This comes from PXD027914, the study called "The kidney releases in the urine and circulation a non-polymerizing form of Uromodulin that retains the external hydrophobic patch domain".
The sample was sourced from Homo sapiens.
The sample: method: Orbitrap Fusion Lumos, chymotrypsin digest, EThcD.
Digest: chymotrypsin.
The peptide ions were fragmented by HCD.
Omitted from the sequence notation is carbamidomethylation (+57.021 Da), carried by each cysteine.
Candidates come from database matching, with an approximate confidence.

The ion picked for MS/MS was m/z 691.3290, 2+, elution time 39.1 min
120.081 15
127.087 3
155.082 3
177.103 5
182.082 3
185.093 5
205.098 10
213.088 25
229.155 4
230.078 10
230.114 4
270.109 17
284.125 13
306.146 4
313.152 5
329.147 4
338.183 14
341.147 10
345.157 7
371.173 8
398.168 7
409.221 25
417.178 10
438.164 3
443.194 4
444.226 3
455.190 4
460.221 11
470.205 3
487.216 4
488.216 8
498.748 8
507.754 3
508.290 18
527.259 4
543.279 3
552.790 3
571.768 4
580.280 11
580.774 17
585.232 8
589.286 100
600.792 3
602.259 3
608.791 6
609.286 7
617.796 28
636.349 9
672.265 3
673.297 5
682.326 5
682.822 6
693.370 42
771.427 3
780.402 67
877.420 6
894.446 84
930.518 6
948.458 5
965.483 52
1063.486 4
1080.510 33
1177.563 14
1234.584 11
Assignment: FGPDANSGQVARY (0.99)
Theoretical neutral mass: 1380.6422 Da; Mass error: +0.9 ppm; Share of listed intensity explained: 88%; Bonds covered: 12 of 12; Protein match: Collagen alpha-1(XVIII) chain (COL18A1, P39060); Organism: Homo sapiens; Residues the ladder does not order: none
Assignments: imm(F) 120.08, int GP-28 127.09, int GP 155.08, a2 177.10, y1 182.08, int PD-28 185.09, b2 205.10, int PD 213.09, int GPD 270.11, int PDA 284.13, y2 338.18, int GPDA 341.15, int PDAN 398.17, y3 409.22, b4 417.18, a5 460.22, b5-18 470.21, b5 488.22, y4 508.29, y11-18^2 580.28, y11-17^2 580.77, b6-17 585.23, y11^2 589.29, b12^2 600.79, b6 602.26, y12-18^2 608.79, y12-17^2 609.29, y12^2 617.80, y5 636.35, b7-17 672.27, precursor-18^2 682.33, precursor-17^2 682.82, y6 693.37, y7 780.40, y8-17 877.42, y8 894.45, y9-17 948.46, y9 965.48, y10-17 1063.49, y10 1080.51, y11 1177.56, y12 1234.58